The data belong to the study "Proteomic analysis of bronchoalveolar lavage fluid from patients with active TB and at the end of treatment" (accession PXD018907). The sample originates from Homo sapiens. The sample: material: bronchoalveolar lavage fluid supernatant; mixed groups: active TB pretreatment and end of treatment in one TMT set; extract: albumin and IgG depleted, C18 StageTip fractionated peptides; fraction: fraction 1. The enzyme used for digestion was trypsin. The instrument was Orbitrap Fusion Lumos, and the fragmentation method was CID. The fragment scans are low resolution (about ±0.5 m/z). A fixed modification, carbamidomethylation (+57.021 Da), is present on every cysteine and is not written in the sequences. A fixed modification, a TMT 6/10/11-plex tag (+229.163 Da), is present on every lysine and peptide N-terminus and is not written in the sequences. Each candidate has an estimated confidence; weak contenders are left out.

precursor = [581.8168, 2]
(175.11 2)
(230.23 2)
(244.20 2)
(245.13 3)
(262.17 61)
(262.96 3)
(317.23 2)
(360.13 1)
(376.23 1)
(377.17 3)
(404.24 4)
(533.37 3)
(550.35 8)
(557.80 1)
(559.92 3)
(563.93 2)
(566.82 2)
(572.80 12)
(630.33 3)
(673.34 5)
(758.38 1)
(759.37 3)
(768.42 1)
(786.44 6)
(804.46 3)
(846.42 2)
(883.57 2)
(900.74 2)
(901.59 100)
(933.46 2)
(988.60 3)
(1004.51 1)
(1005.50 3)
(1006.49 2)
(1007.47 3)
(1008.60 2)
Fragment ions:
175.11  y1
262.17  y2
759.37  y7
846.42  y8
317.23  b1
404.24  b2
901.59  b7
988.60  b8
245.13  y2-NH3
376.23  a2
572.80  parent-H2O^2+
Proposed sequence: SSEPSLASR - 98%
Modified residues: only the fixed ones | Formula: C45[13C]4H84N13[15N]O18 | Precursor mass error: -0.2 ppm | Matched intensity: 75% | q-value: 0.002 | Termini: one end was not made by the enzyme | Residues the ladder does not order: E3-A7